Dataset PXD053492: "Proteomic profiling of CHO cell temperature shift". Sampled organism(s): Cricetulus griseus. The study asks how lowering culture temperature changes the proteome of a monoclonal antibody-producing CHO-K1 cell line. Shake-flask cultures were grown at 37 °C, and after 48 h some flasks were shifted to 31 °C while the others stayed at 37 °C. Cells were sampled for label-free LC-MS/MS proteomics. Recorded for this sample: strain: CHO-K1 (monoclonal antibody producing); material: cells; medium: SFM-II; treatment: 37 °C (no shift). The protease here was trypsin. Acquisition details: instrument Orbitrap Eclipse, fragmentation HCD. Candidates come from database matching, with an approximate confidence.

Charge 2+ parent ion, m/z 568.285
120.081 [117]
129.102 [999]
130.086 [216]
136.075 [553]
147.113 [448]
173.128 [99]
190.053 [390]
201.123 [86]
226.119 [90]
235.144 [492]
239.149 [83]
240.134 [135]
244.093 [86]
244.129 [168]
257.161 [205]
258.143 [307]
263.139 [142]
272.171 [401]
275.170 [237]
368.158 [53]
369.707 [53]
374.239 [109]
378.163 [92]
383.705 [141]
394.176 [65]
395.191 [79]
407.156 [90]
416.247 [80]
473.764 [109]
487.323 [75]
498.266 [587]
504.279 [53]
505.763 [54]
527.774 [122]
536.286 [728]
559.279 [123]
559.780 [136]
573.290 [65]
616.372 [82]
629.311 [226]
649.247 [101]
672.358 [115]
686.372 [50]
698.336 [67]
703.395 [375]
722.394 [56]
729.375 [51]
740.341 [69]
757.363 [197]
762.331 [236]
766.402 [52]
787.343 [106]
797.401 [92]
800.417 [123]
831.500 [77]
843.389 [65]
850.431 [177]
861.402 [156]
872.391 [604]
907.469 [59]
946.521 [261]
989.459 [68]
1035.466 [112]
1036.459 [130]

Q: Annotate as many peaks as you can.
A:
129.10,y1-H2O
130.09,y1-NH3
147.11,y1
190.05,b1
257.16,y2-H2O
258.14,y2-NH3
275.17,y2
374.24,y3
416.25,y7++
473.76,y8++
487.32,y4
536.29,prec-CH4SO++
559.28,prec-H2O++
559.78,prec-H2O++ isotope
616.37,y5
649.25,b5
686.37,y6-NH3
698.34,b6-CH4SO
703.40,y6
762.33,b6
797.40,b7-CH4SO
831.50,y7
843.39,b7-H2O
861.40,b7
946.52,y8
989.46,b8

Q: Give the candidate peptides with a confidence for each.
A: [Acetyl]-M[Oxidation]DKSELVQK
Reliability: near certain

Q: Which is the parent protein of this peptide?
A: 14-3-3 protein beta/alpha (Ywhab, A0A8C2MRH7), residues 3 to 11; it is shared, with other genes numbering 1.

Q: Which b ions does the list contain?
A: b1, b5, b6, b7 and b8.

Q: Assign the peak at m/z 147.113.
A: The identity of the m/z 147.113 peak is y1: the last residue (K), charge 1+.